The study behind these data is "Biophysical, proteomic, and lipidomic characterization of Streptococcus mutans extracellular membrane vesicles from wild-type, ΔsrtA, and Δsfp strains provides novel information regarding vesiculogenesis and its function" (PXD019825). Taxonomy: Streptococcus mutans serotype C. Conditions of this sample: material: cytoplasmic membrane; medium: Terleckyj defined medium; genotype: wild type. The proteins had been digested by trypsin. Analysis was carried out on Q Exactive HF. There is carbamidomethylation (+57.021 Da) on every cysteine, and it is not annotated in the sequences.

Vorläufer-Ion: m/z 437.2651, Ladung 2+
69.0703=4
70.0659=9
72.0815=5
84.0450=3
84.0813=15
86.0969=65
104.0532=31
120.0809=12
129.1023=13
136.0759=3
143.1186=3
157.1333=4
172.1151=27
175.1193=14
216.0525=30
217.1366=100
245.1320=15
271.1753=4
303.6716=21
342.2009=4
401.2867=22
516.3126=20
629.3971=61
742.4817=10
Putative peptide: MILDILR
Reliability: confident
Modifications: none
Elemental formula: C39H72N10O10S
Monoisotopic mass: 872.5154 Da
Bonds covered: 5 of 6
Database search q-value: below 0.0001
Protein: Knr4/Smi1-like domain-containing protein (SMU_685, Q8DV31)
Residues: 1-7
Protein's organism: Streptococcus mutans
Neutral mass: 872.516 Da
Interpreted peaks: 175.12 = y1 | 401.29 = y3 | 516.31 = y4 | 629.40 = y5 | 742.48 = y6 | 245.13 = b2 | 271.18 = y2-NH3 | 217.14 = a2 | 342.20 = internal ILD | 86.10 = imm. L/I | 104.05 = imm. M